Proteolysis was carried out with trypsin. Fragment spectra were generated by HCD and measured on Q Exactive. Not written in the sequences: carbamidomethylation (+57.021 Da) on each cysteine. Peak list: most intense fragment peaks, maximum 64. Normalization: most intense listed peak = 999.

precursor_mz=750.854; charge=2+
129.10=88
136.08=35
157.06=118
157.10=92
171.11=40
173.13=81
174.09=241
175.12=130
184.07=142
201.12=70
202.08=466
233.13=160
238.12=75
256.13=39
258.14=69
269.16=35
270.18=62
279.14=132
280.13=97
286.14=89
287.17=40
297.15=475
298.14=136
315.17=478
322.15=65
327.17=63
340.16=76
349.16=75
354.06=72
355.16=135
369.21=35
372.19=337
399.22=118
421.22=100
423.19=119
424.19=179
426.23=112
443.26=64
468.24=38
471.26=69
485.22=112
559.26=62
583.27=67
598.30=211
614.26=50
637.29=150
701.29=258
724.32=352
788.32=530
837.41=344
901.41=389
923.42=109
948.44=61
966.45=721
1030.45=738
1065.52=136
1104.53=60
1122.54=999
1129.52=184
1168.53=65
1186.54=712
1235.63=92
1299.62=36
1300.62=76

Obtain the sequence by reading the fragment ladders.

In neutral form, the 2+ precursor at m/z 750.854 has a mass of 1499.693 Da.

Here is the y series, read from the C-terminus and starting from water plus a proton (19.018):
y1 175.12: +156.10 = R
y2 322.15: +147.03 = M(+15.99)
y3 485.22: +163.07 = Y
y4 614.26: +129.04 = E
y5 701.29: +87.03 = S
y6 788.32: +87.03 = S
y7 901.41: +113.09 = L/I
y8 1030.45: +129.04 = E
y9 1129.52: +99.07 = V
y10 1186.54: +57.02 = G
y11 1299.62: +113.08 = L/I
Mass difference, last y ion to MH+: 201.08 = maybe N + S; order not shown

b-ion series, N-terminus onward, starting at 1.007 (a proton):
b2 202.08: +201.07 = maybe N + S; order not shown
b3 315.17: +113.09 = L/I
b4 372.19: +57.02 = G
b5 471.26: +99.07 = V

Sequence with mass gaps: <gap 201.07>LGVELSSEYM(+15.99)R. Leu and Ile weigh the same, so both are written L.

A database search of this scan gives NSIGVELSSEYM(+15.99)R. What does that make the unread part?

201.07: NS, 201.075 by calculation
Whole peptide: calculated 1499.693 Da, measured 1499.693.

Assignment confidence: almost certain, 99%
Assignments: 1122.54 (y10-CH4SO), 1030.45 (y8), 966.45 (y8-CH4SO), 1186.54 (y10), 788.32 (y6), 315.17 (b3), 297.15 (b3-H2O), 202.08 (b2), 901.41 (y7), 724.32 (y6-CH4SO), 837.41 (y7-CH4SO), 372.19 (b4), 701.29 (y5), 174.09 (a2), 1129.52 (y9), 637.29 (y5-CH4SO), 184.07 (b2-H2O), 1065.52 (y9-CH4SO), 298.14 (b3-NH3), 355.16 (b4-NH3), 175.12 (y1), 399.22 (IGVE internal), 485.22 (y3), 421.22 (y3-CH4SO), 157.10 (GV internal), 1235.63 (y11-CH4SO), 286.14 (GVE internal), 129.10 (GV-CO internal), 173.13 (SI-CO internal), 201.12 (SI internal), 258.14 (SIG internal), 471.26 (b5), 583.27 (b6-NH3), 322.15 (y2), 1168.53 (y10-H2O), 443.26 (a5), 270.18 (IGV internal), 614.26 (y4), 287.17 (a3), 171.11 (IG internal), 1299.62 (y11), 136.08 (immonium Y)